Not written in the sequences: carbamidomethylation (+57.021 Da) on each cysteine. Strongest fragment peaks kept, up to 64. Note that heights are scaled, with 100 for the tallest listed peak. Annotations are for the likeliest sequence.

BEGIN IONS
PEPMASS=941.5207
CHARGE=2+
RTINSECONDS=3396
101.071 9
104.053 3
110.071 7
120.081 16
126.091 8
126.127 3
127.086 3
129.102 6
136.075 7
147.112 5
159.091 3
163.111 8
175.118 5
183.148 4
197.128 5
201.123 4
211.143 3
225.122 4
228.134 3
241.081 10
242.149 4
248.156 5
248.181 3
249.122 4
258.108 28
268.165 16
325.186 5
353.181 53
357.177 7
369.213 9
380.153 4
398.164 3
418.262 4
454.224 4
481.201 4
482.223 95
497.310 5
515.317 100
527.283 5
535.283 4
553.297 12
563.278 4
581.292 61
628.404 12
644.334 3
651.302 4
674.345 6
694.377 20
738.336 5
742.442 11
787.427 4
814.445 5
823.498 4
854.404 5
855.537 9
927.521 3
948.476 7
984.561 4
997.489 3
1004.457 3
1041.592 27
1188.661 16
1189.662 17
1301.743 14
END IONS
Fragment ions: 515.317 is y4 | 482.223 is b4 | 581.292 is b5 | 353.181 is b3 | 258.108 is internal QE | 1041.592 is y9 | 694.377 is b6 | 1189.662 is y10 iso1 | 268.165 is internal PK[Acetyl] | 1188.661 is y10 | 120.081 is immonium F | 1301.743 is y11 | 628.404 is y5 | 553.297 is a5 | 742.442 is y6 | 101.071 is immonium Q | 369.213 is internal PK[Acetyl]T | 126.091 is immonium K(ac)-17 | 357.177 is internal QEV | 129.102 is y1-18 | 147.112 is y1 | 497.310 is y4-18 | 325.186 is a3 | 197.128 is a2 | 183.148 is internal LP-28 | 242.149 is internal LQ | 418.262 is y3 | 225.122 is b2 | 984.561 is y8 | 563.278 is b5-18 | 228.134 is internal LN | 211.143 is internal LP
Suggested sequence: [Gln->pyro-Glu]-QLQEVLFGELNLPK[Acetyl]TK, probability 99%
Modifications: cyclisation to pyroglutamate on the N-terminus and acetylation on K14
Calculated monoisotopic mass: 1881.0248 Da
Precursor mass error: +1.1 ppm
Explained intensity: 80%
Bonds covered: 12 of 15
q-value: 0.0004
Neutral mass: 1881.027 Da
Order not fixed by the main ion series: Q1-L2, E9-L10, K14-T15

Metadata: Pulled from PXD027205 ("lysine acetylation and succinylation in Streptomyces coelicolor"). Source species: Streptomyces coelicolor. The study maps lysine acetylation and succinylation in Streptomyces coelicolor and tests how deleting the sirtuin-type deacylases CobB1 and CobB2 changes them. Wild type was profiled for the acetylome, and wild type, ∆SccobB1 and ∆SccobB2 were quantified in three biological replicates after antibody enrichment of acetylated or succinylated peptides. Experimental condition: strain: M145; material: mycelium cells; medium: TSB with 50 mM glucose; time: log phase, 2 days. For digestion, trypsin was used. Instrument and fragmentation method: Q Exactive HF-X, HCD.